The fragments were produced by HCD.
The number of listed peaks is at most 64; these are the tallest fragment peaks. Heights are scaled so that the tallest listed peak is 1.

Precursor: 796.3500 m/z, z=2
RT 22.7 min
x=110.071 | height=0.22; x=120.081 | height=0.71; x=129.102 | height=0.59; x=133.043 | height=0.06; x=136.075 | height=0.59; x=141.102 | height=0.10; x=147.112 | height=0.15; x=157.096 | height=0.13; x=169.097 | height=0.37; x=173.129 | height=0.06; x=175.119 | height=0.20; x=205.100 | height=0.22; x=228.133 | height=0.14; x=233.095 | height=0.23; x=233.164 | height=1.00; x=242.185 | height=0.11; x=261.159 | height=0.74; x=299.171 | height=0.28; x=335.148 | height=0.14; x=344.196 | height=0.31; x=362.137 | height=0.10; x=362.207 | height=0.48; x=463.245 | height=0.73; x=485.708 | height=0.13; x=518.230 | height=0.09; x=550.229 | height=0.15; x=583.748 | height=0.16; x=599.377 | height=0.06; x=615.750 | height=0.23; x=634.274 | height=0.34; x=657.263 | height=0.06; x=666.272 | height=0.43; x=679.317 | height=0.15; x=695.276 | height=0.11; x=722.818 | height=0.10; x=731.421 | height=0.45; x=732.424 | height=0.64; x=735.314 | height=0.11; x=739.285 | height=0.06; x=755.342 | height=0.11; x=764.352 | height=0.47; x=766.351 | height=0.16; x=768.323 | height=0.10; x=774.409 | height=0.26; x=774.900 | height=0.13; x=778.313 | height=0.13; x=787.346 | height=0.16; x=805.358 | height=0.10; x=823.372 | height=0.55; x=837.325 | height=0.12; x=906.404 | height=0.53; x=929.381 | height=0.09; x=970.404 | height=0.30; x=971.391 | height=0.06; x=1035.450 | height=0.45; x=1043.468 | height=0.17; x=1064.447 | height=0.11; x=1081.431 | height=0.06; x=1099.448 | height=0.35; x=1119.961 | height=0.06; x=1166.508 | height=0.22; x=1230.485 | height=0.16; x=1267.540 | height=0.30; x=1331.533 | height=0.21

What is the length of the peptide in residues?
13 residues in total.

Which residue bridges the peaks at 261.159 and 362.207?
The observed gap, 101.048, agrees with the residue mass of threonine (T), 101.048.

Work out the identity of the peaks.
Imm-F (120.081); y1-H2O (129.102); Imm-C(cam) (133.043); y1 (147.112); internal TM-CO (205.100); internal TM (233.095); a2 (233.164); b2 (261.159); b3-H2O (344.196); internal TME (362.137); b3 (362.207); y3 (463.245); y8++ (485.708); y9-CH4SO++ (518.230); y9++ (550.229); y10-CH4SO++ (583.748); y10++ (615.750); y11-CH4SO++ (634.274); y11-H2O++ (657.263); y11++ (666.272); y5 (679.317); y12++ (722.818); precursor-CH4SO++ (764.352); y6 (766.351); precursor-H2O++ (787.346); y7-H2O (805.358); y7 (823.372); y8-CH4SO (906.404); y8 (970.404); y9-CH4SO (1035.450); y9-H2O (1081.431); y9 (1099.448); y10 (1230.485); y11-CH4SO (1267.540); y11 (1331.533)

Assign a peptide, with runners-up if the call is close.
FLTMEM[Oxidation]GSTDC[Carbamidomethyl]RK (confidence 0.99)

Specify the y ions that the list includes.
y1, y3, y5, y6, y7, y8, y9, y10, y11 and y12.

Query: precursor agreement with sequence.
Error in ppm: +0.9 (calculated m/z 796.3493).

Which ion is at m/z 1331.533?
The identity of the m/z 1331.533 peak is y11: the last 11 residues (TMEMGSTDCRK), charge 1+.

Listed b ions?
b2 and b3.